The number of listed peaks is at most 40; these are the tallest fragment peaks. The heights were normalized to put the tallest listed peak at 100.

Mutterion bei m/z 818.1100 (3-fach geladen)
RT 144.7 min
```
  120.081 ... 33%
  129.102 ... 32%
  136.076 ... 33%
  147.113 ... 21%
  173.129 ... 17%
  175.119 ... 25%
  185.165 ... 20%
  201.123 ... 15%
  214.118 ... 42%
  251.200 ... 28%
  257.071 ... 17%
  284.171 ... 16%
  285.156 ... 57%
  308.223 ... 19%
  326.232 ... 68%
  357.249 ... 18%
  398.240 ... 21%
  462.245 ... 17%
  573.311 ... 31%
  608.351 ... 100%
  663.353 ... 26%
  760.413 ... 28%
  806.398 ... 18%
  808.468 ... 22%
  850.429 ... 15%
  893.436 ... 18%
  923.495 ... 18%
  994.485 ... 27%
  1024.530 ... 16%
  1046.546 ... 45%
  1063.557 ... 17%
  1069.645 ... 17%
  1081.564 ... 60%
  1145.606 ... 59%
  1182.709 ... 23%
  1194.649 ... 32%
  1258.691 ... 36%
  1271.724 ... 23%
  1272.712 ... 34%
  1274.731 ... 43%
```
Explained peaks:
mz,ion
608.351,y5
1081.564,y10
1145.606,b11
285.156,b3
1046.546,b10
214.118,b2
1258.691,b12
129.102,y1-18
1194.649,y11
573.311,b11(2+)
760.413,b7
663.353,b6
808.468,y7
398.240,b4
147.113,y1
923.495,y8
173.129,internal-SI-28
1063.557,y10-18
462.245,internal-PNLH
284.171,y2
201.123,internal-SI
Interpretation: (carb)-GLAIQHPGTQVLIGTDSIPNLHK (confident)
PTMs: carbamylation on the N-terminus
Monoisotopic mass: 2451.3234 Da
Mass error: -6.2 ppm
Explained intensity: 59%
Protein match: E3 ubiquitin-protein ligase UBR4 (UBR4, Q5T4S7)
Location: 4728-4750
Measured neutral mass: 2451.308 Da

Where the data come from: Taxon: Homo sapiens. Conditions of this sample: run type: fraction series; strain: HEK293; material: cells; dose: 250 µg peptide; fraction: 05. Proteins were cut into peptides with trypsin. Fragmentation method: HCD.